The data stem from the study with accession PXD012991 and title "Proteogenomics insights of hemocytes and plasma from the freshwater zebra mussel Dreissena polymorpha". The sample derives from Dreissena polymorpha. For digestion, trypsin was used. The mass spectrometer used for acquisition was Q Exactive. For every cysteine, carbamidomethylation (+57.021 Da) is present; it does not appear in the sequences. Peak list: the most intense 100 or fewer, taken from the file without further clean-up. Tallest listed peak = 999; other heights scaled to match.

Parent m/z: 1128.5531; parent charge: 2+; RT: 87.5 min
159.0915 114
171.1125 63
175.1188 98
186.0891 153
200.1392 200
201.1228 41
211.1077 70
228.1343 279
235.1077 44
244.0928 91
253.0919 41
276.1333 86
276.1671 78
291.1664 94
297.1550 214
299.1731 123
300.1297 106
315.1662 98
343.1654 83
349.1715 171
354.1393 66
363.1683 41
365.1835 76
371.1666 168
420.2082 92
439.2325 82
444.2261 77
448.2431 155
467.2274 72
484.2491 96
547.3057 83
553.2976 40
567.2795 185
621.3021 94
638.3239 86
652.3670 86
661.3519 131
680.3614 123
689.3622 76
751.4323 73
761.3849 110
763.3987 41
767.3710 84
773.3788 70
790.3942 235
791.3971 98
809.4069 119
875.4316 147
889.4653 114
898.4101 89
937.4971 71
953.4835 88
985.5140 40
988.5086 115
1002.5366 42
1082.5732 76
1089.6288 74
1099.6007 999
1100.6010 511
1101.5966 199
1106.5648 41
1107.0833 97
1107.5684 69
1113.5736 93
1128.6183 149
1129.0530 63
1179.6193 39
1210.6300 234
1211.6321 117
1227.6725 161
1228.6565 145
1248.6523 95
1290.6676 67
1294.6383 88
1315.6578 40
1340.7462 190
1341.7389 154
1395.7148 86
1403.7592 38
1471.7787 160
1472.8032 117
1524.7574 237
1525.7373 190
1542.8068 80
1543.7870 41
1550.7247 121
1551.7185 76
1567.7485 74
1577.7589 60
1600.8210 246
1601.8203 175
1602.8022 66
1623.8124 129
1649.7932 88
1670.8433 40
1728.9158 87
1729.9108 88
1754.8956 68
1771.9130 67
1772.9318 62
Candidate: not identified